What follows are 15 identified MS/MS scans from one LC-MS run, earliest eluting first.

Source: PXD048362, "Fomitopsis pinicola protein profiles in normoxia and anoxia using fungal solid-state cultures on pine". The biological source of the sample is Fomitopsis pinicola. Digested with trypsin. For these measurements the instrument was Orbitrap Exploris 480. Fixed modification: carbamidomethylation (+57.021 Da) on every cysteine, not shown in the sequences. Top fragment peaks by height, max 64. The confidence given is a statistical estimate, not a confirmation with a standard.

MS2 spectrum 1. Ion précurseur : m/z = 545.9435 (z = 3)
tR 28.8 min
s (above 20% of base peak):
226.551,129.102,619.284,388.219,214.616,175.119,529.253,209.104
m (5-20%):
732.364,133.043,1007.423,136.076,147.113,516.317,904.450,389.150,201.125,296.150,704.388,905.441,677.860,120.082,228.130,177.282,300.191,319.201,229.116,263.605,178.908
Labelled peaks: 129.102 = y1-H2O, 619.284 = b5, 388.219 = y4, 732.364 = b6, 133.043 = imm C(cam), 1007.423 = b8, 136.076 = imm Y, 147.113 = y1, 516.317 = y5, 904.450 = y8, 389.150 = int. LCD
Peptide: DRSPYLCDLKPSGK, strong

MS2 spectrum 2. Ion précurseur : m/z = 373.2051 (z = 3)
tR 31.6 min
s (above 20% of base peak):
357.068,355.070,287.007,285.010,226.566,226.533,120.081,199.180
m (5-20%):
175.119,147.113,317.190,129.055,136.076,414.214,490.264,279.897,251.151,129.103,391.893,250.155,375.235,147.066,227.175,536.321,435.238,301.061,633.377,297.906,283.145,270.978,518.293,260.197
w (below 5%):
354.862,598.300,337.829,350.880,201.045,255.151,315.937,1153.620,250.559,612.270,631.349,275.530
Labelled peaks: 175.119 = y1, 136.076 = imm Y, 414.214 = b3, 490.264 = y4, 251.151 = b2, 375.235 = y3, 255.151 = b4-H2O++
Peptide: IHYITDSIR, strong

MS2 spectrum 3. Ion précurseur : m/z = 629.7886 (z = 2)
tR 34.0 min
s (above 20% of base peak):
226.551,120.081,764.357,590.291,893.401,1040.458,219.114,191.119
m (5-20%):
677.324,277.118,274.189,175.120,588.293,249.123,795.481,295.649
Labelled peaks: 120.081 = imm F, 764.357 = y8, 590.291 = y6, 893.401 = y9, 1040.458 = y10, 219.114 = b2, 191.119 = a2, 677.324 = y7, 277.118 = int. FE, 175.120 = y1, 249.123 = int. FE-CO, 295.649 = y6++
Peptide: AFFESSPGSSSR, very strong

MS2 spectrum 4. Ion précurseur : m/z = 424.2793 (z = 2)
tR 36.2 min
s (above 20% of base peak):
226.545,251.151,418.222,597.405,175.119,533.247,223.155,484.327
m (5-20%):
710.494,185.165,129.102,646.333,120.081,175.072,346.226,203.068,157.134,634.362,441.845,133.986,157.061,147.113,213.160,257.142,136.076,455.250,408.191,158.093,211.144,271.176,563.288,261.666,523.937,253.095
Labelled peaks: 251.151 = b2, 597.405 = y5, 175.119 = y1, 223.155 = a2, 484.327 = y4, 710.494 = y6, 346.226 = b3-H2O, 158.093 = y1-NH3, 271.176 = y2-NH3
Peptide: HLIPVLR, strong

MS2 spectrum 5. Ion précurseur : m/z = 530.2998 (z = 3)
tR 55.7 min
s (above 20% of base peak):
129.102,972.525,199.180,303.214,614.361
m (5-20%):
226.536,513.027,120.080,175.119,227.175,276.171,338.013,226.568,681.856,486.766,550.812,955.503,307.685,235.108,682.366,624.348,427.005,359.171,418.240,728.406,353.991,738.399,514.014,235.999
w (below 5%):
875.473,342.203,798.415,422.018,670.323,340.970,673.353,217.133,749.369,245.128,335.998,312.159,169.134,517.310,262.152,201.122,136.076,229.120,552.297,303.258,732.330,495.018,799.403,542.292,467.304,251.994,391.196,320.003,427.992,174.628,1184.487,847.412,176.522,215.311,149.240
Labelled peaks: 972.525 = y8, 199.180 = a2, 303.214 = y2, 614.361 = y5, 120.080 = imm F, 175.119 = y1, 227.175 = b2, 276.171 = int. FK, 681.856 = y11++, 486.766 = y8++, 550.812 = y9++, 955.503 = y8-NH3, 307.685 = y5++, 624.348 = y10++, 359.171 = int. PFN, 418.240 = y3, 728.406 = y6, 738.399 = y12++, 875.473 = y7, 342.203 = b3, 670.323 = int. PFNPVD, 673.353 = y11-NH3++, 217.133 = int. PF-CO, 245.128 = int. PF, 517.310 = y4, 201.122 = int. LD-CO, 229.120 = int. LD, 391.196 = int. DFK
Peptide: LLDFKPFNPVDKR, very strong

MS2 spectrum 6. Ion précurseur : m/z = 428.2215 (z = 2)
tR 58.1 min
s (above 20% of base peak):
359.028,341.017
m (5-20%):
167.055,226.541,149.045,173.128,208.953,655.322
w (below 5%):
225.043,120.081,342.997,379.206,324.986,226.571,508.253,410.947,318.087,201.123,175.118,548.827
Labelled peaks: 173.128 = a2, 655.322 = y5, 120.081 = imm F, 379.206 = y3, 508.253 = y4, 201.123 = b2, 175.118 = y1
Peptide: SLFEGFR, strong

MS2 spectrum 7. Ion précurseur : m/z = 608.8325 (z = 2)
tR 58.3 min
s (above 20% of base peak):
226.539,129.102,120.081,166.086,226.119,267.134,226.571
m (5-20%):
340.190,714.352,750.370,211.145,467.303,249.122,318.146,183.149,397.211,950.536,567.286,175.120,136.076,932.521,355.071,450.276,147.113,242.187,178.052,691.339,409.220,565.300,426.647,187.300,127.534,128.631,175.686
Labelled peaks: 120.081 = imm F, 166.086 = y1, 267.134 = y2, 340.190 = int. PLE, 750.370 = y7, 467.303 = b4, 249.122 = y2-H2O, 397.211 = int. PLEG, 950.536 = b9, 932.521 = b9-H2O, 450.276 = b4-NH3, 242.187 = b2, 565.300 = int. PQPLE
Peptide: KLPQPLEGSTF, strong

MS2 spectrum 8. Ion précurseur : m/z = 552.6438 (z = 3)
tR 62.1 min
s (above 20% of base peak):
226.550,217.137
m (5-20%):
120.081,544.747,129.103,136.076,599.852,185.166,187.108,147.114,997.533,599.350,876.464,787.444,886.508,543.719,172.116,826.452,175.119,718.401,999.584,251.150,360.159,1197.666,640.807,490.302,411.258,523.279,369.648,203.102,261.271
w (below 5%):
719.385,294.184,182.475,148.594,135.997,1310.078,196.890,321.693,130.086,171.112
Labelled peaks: 217.137 = a2, 599.852 = y10++ iso1, 599.350 = y10++, 787.444 = y6, 886.508 = y7, 175.119 = y1, 999.584 = y8, 360.159 = b3
Peptide: MLDVPTLVIEKQNR, strong

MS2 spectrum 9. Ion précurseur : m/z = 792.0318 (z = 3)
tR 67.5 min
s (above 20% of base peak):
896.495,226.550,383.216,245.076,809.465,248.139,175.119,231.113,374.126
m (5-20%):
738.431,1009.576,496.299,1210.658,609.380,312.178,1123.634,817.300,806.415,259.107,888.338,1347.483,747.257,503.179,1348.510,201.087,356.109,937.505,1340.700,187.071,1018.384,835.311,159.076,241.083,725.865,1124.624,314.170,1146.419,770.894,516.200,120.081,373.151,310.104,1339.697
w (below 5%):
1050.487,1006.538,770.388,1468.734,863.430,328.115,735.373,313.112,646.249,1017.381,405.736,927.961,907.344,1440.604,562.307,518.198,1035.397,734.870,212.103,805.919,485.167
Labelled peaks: 896.495 = y8, 383.216 = y3, 245.076 = int. DE, 809.465 = y7, 248.139 = a2, 175.119 = y1, 738.431 = y6, 1009.576 = y9, 496.299 = y4, 1210.658 = y11, 609.380 = y5, 312.178 = y2, 1123.634 = y10, 817.300 = b7-H2O, 259.107 = b2-NH3, 888.338 = b8-H2O, 1347.483 = b12-H2O, 747.257 = b6-NH3, 503.179 = b4-NH3, 201.087 = int. AE, 1340.700 = y12 iso1, 187.071 = int. DA, 835.311 = b7, 159.076 = int. SA, 725.865 = y13-H2O++, 314.170 = int. AEL, 1146.419 = b10-H2O, 770.894 = y14++ iso1, 120.081 = imm F, 373.151 = b3-H2O, 1339.697 = y12, 770.388 = y14++, 1468.734 = y13, 863.430 = y16++, 735.373 = y13++ iso1, 1017.381 = b9-H2O, 927.961 = y17++, 562.307 = y10++, 1035.397 = b9, 734.870 = y13++, 805.919 = y15++
Peptide: QFDEEDAAEESNISAELIAHR, very strong

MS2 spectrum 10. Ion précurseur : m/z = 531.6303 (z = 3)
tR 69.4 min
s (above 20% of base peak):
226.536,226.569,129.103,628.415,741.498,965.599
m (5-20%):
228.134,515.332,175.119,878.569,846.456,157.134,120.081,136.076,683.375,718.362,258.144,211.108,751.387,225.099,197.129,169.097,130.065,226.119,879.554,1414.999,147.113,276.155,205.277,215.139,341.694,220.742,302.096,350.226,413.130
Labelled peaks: 628.415 = y5, 741.498 = y6, 965.599 = y8, 228.134 = b2, 515.332 = y4, 175.119 = y1, 878.569 = y7, 683.375 = y12++, 211.108 = b2-NH3, 302.096 = int. ADD
Peptide: VQADDVSHLLLLNR, very strong

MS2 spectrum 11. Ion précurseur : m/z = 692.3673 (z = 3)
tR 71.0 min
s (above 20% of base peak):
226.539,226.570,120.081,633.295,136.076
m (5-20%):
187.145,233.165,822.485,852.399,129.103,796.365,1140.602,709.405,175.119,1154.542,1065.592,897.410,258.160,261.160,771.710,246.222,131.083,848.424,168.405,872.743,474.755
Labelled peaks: 633.295 = y7, 136.076 = imm Y, 822.485 = b7, 796.365 = y8, 709.405 = b6, 175.119 = y1, 1154.542 = y12, 1065.592 = b10, 897.410 = y9
Peptide: LRDIPNLVSGLTYGAGDASR, strong

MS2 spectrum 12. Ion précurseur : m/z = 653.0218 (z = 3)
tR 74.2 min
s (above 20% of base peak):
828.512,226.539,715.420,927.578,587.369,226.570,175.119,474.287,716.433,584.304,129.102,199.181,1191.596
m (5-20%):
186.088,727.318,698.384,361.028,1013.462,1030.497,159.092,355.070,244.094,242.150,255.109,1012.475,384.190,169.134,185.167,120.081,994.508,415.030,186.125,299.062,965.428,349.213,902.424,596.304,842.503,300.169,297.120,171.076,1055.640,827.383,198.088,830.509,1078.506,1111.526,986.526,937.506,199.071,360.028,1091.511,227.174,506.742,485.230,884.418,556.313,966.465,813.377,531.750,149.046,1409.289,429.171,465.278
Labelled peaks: 828.512 = y6, 715.420 = y5, 927.578 = y7, 587.369 = y4, 175.119 = y1, 474.287 = y3, 584.304 = b6-H2O, 186.088 = int. GQ, 1013.462 = b10-NH3, 1030.497 = b10, 159.092 = imm W, 244.094 = int. NE, 242.150 = int. LQ, 1012.475 = b10-H2O, 384.190 = b4-H2O, 186.125 = int. GK, 902.424 = b9, 300.169 = int. LW, 1055.640 = y8, 827.383 = b8-H2O, 1111.526 = b11-H2O, 199.071 = b2-H2O, 506.742 = b10-H2O++, 485.230 = b5-H2O, 884.418 = b9-H2O, 429.171 = int. NEGQ
Peptide: ESGKTVNEGQVLQLWLR, strong

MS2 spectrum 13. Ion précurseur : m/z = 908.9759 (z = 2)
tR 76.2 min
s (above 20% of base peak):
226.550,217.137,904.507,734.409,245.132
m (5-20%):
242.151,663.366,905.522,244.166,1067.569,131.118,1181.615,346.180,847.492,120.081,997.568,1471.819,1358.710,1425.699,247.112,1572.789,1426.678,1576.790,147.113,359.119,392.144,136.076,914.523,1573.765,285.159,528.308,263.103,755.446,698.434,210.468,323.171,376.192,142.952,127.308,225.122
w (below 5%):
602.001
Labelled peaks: 242.151 = b2, 244.166 = y2, 997.568 = y10, 147.113 = y1, 136.076 = imm Y, 1573.765 = b15, 528.308 = y5, 225.122 = b2-NH3
Peptide: LQNSYDVDAIVANVAPK, strong
Probable second peptide in the scan: MLFDENYGLASTQSLK (2+), giving 245.132 = b2, 663.366 = y6, 734.409 = y7, 847.492 = y8, 904.507 = y9, 1067.569 = y10, 1181.615 = y11

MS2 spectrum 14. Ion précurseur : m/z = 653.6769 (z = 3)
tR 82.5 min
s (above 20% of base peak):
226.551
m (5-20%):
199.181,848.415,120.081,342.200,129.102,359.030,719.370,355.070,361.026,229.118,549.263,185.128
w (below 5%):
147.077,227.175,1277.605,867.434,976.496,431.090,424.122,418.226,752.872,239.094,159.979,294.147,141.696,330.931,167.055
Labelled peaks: 199.181 = a2, 848.415 = y8, 342.200 = b3, 719.370 = y7, 549.263 = y5, 227.175 = b2, 1277.605 = y11, 976.496 = y9, 752.872 = y13++
Peptide: ILDLINDWKEGIASESR, very strong

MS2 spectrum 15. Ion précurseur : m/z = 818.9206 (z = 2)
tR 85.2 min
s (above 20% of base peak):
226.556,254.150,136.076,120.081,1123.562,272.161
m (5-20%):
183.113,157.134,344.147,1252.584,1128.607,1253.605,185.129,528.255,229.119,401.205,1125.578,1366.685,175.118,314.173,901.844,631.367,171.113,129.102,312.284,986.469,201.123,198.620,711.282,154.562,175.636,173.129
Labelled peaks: 254.150 = b3-H2O, 136.076 = imm Y, 1123.562 = y9, 272.161 = b3, 183.113 = b2-H2O, 1252.584 = y10, 401.205 = int. SALE, 314.173 = int. ALE, 631.367 = y5, 129.102 = y1-H2O, 201.123 = b2, 173.129 = a2
Peptide: ISALEAEYEELLEK, strong